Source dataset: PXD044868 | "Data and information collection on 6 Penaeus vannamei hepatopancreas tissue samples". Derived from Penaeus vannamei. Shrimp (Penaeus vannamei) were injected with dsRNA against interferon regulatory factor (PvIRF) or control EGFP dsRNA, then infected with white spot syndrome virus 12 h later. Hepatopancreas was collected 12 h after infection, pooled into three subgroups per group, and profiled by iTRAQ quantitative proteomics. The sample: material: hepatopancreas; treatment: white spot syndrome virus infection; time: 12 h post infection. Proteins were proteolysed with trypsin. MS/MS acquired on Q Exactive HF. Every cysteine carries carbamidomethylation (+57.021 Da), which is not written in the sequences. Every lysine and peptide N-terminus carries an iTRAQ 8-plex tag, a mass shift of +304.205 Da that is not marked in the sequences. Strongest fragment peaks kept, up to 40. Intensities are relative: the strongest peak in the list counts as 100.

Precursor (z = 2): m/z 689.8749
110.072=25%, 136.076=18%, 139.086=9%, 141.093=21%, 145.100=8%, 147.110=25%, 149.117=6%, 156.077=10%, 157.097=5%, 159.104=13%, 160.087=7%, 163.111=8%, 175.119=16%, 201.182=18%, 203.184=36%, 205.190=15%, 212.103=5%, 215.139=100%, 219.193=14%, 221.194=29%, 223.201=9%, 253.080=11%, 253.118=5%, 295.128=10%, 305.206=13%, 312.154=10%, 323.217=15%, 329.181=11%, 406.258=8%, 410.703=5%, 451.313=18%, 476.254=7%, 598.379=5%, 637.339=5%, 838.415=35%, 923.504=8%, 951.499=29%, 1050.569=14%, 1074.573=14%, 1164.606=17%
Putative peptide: TGSSSNLVNPV [50%]; alternatively TGSSSNIVNPV [50%]
I/L variants: identical fragment masses.
Peak identities for the first candidate:
* 215.139 = y_2
* 329.181 = y_3
* 406.258 = b_1
* 637.339 = b_4
* 838.415 = b_6
* 951.499 = b_7
* 1050.569 = b_8
* 1164.606 = b_9
* 312.154 = y_3-17
* 923.504 = a_7